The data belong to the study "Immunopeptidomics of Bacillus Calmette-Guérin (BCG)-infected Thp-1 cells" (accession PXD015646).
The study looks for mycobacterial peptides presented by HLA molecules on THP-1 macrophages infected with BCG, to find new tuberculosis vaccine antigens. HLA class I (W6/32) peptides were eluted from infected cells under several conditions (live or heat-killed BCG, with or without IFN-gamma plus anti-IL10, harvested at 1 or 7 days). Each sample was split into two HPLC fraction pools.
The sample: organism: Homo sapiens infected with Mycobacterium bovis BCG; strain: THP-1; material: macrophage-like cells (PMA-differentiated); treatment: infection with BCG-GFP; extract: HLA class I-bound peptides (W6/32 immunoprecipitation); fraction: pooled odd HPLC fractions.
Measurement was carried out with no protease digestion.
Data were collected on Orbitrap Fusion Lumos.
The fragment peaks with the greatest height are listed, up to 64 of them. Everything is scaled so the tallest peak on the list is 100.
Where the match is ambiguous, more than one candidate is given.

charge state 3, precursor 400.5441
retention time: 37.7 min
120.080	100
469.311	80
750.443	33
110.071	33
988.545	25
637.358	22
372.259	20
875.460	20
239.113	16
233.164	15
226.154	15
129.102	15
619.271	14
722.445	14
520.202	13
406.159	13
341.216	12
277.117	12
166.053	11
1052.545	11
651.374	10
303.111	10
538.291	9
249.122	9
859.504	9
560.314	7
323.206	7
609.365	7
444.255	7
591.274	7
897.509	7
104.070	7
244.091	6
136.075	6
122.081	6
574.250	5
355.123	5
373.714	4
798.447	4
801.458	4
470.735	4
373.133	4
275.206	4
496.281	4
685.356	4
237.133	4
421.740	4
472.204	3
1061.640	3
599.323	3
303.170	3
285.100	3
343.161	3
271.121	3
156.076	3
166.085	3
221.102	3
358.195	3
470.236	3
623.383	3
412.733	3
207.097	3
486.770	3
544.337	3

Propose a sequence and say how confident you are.
FLMRHLVHM(ox) - 0.99

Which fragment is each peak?
166.053 y1 | 303.111 y2 | 470.236 y7++ | 1052.545 y8 | 685.356 b5 | 798.447 b6 | 897.509 b7 | 239.113 y2-CH4SO | 285.100 y2-H2O | 875.460 y7-CH4SO | 988.545 y8-CH4SO | 233.164 a2 | 538.291 internal-LMRH | 110.071 imm(H) | 120.080 imm(F)

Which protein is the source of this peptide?
Rho GTPase-activating protein 30 (ARHGAP30, Q7Z6I6, Homo sapiens), residues 147 to 155.

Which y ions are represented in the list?
y1, y2, y7 and y8.

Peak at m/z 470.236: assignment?
The ion y7++ gives the peak at m/z 470.236; it corresponds to the last 7 residues (MRHLVHM), charge 2+.